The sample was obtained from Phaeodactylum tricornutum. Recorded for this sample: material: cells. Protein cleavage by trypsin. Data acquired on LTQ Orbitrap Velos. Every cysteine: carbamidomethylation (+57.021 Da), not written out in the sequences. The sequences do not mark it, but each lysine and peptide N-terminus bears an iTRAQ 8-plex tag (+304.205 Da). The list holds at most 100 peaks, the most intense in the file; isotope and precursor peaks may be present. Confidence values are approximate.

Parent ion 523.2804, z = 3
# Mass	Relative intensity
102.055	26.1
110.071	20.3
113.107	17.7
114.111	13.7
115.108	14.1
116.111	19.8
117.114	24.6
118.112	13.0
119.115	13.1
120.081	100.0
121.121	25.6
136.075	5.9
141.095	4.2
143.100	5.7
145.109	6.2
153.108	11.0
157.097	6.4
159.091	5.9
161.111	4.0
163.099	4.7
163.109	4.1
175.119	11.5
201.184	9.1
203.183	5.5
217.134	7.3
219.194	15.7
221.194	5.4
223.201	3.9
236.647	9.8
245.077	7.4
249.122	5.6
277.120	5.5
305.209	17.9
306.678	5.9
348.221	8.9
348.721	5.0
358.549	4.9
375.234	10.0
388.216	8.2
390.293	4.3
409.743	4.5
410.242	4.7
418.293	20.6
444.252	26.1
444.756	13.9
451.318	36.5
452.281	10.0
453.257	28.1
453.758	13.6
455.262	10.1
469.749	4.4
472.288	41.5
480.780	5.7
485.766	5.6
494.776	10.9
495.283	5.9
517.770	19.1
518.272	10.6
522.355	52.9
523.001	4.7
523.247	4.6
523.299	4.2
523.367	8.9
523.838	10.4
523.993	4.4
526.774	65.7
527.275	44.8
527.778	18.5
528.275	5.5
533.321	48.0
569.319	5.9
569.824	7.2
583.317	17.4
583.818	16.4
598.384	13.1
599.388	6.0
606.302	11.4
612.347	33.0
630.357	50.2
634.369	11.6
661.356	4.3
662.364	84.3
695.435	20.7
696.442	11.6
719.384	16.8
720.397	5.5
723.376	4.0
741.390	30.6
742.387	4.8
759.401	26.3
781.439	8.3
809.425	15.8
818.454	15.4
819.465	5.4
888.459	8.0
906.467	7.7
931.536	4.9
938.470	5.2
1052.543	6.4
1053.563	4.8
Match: IDEFEGTPSIR [firm]
Elemental formula: C62[13C]7H110N17[15N]O23
Calculated monoisotopic mass: 1566.8196 Da
Cleavages seen: 8 of 10
From protein: Uncharacterized protein (PTTT1_LOCUS14408, A0A8J9T2J3)
Protein's organism: Phaeodactylum tricornutum
Stretches of unproven order: G6-T7, S9-I10
Assigned peaks:
- 175.119: y1 +R
- 375.234: y3 +SI
- 472.288: y4 +P
- 236.647: y4^2+
- 630.357: y6 +GT
- 759.401: y7 +E
- 906.467: y8 +F
- 418.293: b1 +I
- 533.321: b2 +D
- 662.364: b3 +E
- 809.425: b4 +F
- 938.470: b5 +E
- 455.262: y4-NH3
- 612.347: y6-H2O
- 306.678: y6-H2O^2+
- 741.390: y7-H2O
- 888.459: y8-H2O
- 390.293: a1
- 634.369: a3
- 781.439: a4
- 102.055: immonium E
- 305.209: intact tag
- 113.107: reporter ion
- 114.111: reporter ion
- 115.108: reporter ion
- 116.111: reporter ion
- 117.114: reporter ion
- 118.112: reporter ion
- 119.115: reporter ion
- 121.121: reporter ion
- 742.387: y7-H2O isotope